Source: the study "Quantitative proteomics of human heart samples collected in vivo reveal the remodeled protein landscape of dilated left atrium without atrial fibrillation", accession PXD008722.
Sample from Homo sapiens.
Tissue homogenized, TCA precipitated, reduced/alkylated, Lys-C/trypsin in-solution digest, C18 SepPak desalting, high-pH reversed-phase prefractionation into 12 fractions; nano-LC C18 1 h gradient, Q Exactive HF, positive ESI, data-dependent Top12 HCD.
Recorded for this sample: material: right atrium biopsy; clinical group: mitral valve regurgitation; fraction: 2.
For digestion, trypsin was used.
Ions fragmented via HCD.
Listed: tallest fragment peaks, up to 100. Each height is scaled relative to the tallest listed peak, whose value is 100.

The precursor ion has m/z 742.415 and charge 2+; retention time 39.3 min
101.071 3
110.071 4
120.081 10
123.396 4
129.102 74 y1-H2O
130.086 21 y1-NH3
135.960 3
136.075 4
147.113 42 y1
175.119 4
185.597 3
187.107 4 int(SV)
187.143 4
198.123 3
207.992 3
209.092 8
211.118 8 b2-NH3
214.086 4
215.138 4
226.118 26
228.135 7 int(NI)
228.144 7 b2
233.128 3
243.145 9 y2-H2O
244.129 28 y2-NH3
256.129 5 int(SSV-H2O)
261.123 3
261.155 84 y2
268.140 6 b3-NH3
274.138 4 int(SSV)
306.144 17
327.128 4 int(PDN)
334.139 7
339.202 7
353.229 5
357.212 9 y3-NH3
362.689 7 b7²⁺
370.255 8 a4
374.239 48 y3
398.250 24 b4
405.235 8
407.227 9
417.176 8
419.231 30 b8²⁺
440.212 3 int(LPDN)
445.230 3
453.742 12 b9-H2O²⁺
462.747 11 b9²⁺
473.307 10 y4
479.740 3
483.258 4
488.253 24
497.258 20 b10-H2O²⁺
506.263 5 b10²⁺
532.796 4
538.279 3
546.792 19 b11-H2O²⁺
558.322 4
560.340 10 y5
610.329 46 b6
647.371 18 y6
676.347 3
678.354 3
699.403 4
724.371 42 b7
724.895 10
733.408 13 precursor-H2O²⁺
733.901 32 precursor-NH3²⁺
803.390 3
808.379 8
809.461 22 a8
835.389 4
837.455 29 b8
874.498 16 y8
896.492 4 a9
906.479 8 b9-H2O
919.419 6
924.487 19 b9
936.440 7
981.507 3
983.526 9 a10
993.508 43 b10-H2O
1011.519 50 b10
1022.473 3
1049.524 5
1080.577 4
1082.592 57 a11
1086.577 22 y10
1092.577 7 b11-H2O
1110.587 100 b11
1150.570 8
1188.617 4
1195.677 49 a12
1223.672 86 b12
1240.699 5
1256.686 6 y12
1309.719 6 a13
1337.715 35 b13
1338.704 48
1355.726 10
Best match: ARGLPDNISSVLNK
Confidence: secure, 99%
Mods: none | Chemical formula: C63H110N20O21 | Calculated mass: 1482.8154 Da | Cleavages seen: 10 of 13 | Neutral mass: 1482.815 Da